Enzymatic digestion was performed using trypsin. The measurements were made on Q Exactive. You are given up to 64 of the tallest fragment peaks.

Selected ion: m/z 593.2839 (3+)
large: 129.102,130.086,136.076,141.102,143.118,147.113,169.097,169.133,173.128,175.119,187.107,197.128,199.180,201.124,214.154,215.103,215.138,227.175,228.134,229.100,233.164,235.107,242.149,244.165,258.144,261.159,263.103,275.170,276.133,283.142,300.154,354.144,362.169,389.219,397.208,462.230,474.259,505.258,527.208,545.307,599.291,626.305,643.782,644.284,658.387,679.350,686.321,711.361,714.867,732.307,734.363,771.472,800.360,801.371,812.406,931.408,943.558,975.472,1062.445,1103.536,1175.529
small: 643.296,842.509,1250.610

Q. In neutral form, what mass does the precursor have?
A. 1776.830 Da, where the mass equals 3 times (m/z − 1.00728).

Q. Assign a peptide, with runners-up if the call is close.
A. VDFLQLMMNSHNNSK
Estimated confidence: 0.99

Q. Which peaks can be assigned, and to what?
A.
129.102: y1-H2O
931.408: y8
147.113: y1
1062.445: y9
215.103: b2
599.291: y5
187.107: a2
462.230: y4
686.321: y6
800.360: y7
362.169: b3
1175.529: y10
389.219: int. FLQ
130.086: y1-NH3
644.284: y11-NH3²⁺+i
643.782: y11-NH3²⁺
643.296: y11-H2O²⁺
Likely also present: IIADIFQYTAQHMPK/3 at m/z 592.64, with b2 227.175, y2 244.165, y6 711.361, y7 812.406, y8 975.472, y9 1103.536